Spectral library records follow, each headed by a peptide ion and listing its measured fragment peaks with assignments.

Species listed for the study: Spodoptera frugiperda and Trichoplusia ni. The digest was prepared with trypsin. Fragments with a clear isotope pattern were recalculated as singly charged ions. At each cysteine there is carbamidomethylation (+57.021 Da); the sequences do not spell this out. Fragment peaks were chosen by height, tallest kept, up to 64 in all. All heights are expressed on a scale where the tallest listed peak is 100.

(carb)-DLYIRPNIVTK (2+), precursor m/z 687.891
(129.10, 6)[y1-H2O]  (136.08, 4)[imm(Y)]  (147.11, 16)[y1]  (158.33, 3)  (158.35, 4)  (174.47, 3)  (178.21, 18)  (248.16, 21)[y2]
(272.12, 6)[b2]  (361.03, 11)  (392.67, 4)  (431.09, 6)  (666.40, 11)  (679.37, 7)[precursor-NH3(2+)]  (827.52, 4)[y7]  (915.47, 14)[b7]
(1000.56, 8)[a8]  (1028.34, 4)  (1028.55, 27)[b8]  (1029.57, 5)  (1099.63, 14)[a9]  (1127.62, 40)[b9]  (1216.74, 11)[y10]  (1374.78, 100)[precursor]
Probability: 0.85

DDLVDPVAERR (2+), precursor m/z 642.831
(175.12, 4)[y1]  (231.06, 3)[b2]  (316.15, 2)[a3]  (331.22, 4)[y2]  (344.15, 6)[b3]  (355.21, 1)[y6-H2O(2+)]  (421.73, 2)[y7(2+)]  (553.31, 2)[int. PVAER]
(571.32, 2)  (634.33, 1)  (710.40, 7)[y6-NH3]  (727.42, 100)[y6]  (825.43, 4)[y7-NH3]  (842.45, 4)[y7]  (1054.60, 15)[y9]  (1169.62, 10)[y10]
(1284.65, 65)[precursor]
Probability: 0.99